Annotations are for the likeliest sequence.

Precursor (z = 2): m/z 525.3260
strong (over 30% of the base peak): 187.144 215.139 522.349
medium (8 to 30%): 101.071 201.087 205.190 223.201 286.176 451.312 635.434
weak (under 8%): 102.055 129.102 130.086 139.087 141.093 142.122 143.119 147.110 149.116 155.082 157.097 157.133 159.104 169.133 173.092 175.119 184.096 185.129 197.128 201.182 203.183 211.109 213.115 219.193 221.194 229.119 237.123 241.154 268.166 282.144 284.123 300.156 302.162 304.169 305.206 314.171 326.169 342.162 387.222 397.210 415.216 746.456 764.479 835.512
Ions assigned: 451.312: y1 +K(+304.21), 522.349: y2 +A, 635.434: y3 +I, 764.479: y4 +E, 835.512: y5 +A, 215.139: b2 +TL, 286.176: b3 +A, 415.216: b4 +E, 746.456: y4-H2O, 197.128: b2-H2O, 268.166: b3-H2O, 397.210: b4-H2O, 187.144: a2, 387.222: a4, 157.133: int LA-CO, 173.092: int AE-CO, 185.129: int LA, 201.087: int AE, 314.171: int LAE, 102.055: imm. E
Best hit: TLAEIAK(+304.21) 0.98
Modifications: an iTRAQ 8-plex tag on K7
Chemical formula: C40[13C]7H84N11[15N]O14
Precursor mass error: -5.8 ppm
Share of listed intensity explained: 72%
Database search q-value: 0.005
Order not shown by the fragments: T1-L2

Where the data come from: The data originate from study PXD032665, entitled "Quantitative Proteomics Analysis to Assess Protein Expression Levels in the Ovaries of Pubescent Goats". The sample derives from Capra hircus. Recorded for this sample: strain: Anhui white goat; material: ovary; itraq mix: prepubertal and pubertal ovaries. Proteins were proteolysed with trypsin. Analysis was carried out on Q Exactive HF.